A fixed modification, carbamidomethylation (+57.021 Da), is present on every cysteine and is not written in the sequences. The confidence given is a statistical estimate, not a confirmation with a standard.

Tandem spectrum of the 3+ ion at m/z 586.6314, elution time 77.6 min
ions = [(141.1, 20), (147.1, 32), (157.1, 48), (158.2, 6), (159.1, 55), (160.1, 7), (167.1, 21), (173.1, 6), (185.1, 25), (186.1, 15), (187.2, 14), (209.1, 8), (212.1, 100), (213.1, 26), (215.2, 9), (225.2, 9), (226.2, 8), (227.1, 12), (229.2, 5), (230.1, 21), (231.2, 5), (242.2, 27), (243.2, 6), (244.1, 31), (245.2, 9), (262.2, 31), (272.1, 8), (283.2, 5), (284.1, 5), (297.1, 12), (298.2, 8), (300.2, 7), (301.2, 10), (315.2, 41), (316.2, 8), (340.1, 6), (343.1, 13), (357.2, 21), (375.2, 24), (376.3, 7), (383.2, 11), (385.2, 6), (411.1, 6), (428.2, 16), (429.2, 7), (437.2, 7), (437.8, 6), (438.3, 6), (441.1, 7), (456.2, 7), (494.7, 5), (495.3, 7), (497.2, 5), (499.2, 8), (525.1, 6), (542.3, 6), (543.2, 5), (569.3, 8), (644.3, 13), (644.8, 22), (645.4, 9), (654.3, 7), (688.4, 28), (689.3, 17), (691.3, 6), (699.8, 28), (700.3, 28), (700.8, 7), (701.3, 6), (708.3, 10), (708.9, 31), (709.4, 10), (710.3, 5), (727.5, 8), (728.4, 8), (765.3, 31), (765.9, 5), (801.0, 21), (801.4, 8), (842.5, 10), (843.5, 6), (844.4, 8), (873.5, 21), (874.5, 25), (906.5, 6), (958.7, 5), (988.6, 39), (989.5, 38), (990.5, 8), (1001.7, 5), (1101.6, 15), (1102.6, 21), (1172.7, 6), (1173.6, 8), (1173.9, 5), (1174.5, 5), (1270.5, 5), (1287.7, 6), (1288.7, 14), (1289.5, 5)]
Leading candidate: ASALQDAIDGKTPDLDK
Match probability: 99%
Alternative assignments: none
Modifications: none; Mass error: -6.8 ppm; Bonds covered: 12 of 16; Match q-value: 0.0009; Order not fixed by the main ion series: A1-S2, G10-K11, T12-D14
Peak annotations:
- 141.1: b2-H2O
- 147.1: y1
- 159.1: b2
- 212.1: b3-H2O
- 230.1: b3
- 244.1: y2-H2O
- 262.2: y2
- 343.1: b4
- 357.2: y3-H2O
- 375.2: y3
- 376.3: y3 isotope
- 428.2: y8-H2O^2+
- 437.2: y8^2+
- 644.8: y12^2+
- 688.4: y6
- 708.3: y13^2+
- 765.3: y14^2+
- 873.5: y8
- 988.6: y9
- 1101.6: y10
- 1172.7: y11
- 1287.7: y12

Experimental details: The analysed material came from Prymnesium parvum. Sample conditions: strain: 12B1; material: lyophilized cell pellet; extract: tryptic peptides (urea/SDS lysate). Proteins were proteolysed with trypsin. The spectra come from Orbitrap Fusion, and fragmentation was by HCD. The fragment scans are low resolution (about ±0.5 m/z).